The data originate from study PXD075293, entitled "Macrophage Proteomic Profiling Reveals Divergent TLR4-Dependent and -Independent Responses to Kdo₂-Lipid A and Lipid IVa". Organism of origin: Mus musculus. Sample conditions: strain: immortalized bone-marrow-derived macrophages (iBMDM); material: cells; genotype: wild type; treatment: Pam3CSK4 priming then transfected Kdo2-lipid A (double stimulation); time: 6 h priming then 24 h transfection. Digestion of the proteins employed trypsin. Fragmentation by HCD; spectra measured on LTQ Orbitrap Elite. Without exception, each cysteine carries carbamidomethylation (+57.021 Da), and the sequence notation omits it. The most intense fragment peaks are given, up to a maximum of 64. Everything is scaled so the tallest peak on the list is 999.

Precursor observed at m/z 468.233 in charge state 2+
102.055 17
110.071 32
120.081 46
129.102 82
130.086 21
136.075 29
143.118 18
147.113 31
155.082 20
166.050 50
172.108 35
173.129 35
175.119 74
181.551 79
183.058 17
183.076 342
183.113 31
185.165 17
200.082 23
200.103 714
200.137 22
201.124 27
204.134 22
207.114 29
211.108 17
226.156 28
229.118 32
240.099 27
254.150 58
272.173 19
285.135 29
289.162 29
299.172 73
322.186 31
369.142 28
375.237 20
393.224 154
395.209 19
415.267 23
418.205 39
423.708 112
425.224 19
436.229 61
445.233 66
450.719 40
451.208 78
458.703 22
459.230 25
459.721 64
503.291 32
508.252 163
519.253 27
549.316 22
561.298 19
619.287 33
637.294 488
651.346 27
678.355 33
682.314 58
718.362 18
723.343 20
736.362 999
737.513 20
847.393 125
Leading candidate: AQVEDAFR
Estimated confidence: confident
PTMs: none
Chemical formula: C40H62N12O14
Explained intensity: 71%
Backbone bonds with an ion: 6 of 7
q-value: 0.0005
Neutral mass: 934.451 Da
Interpreted peaks:
y6: 736.362
b2: 200.103
y5: 637.294
b2-NH3: 183.076
y4: 508.252
y3: 393.224
y7-NH3: 847.393
y7-H2O^2: 423.708
y1: 175.119
b3: 299.172
precursor-NH3^2: 459.721
immonium F: 120.081
a2: 172.108
y5-H2O: 619.287
int VE: 229.118
y2: 322.186
int VE-CO: 201.124
precursor-H2O^2: 459.230
immonium E: 102.055
int VE-H2O: 211.108